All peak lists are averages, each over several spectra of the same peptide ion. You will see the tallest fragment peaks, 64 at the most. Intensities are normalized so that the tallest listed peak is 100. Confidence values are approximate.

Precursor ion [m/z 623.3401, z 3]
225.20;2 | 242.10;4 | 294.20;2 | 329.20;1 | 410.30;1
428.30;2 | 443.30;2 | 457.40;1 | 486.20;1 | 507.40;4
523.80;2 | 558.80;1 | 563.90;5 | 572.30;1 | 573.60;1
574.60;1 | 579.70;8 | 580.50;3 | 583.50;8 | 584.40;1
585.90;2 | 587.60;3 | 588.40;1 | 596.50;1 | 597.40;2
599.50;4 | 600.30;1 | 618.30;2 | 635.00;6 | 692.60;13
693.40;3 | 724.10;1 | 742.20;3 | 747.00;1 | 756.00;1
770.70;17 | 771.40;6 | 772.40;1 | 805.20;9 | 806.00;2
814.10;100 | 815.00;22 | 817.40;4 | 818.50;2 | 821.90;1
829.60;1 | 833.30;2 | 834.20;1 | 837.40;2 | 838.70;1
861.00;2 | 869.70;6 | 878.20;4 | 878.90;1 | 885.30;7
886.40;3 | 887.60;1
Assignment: IQSGVDAAIKPGNTLPMR
Assignment confidence: very strong, 99%
Modifications: none
Elemental formula: C80H138N24O25S
Monoisotopic mass: 1866.9986 Da
Cleavages seen: 8 of 17
Taxon: Escherichia coli
Residues whose order the peaks leave open: I1-Q2, G4-V5, P11-R18
Peaks accounted for: 885.30 -> y8; 443.30 -> y8^2+; 507.40 -> y9^2+; 563.90 -> y10^2+; 599.50 -> y11^2+; 635.00 -> y12^2+; 692.60 -> y13^2+; 770.70 -> y15^2+; 814.10 -> y16^2+; 242.10 -> b2; 742.20 -> b8; 805.20 -> y16-18^2+ or y16-17^2+; 886.40 -> y8 M+1

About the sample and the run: Sample origin: Escherichia coli. For these spectra the fragmentation method was CID. Fragment masses are of low resolution, good to about 0.5 m/z.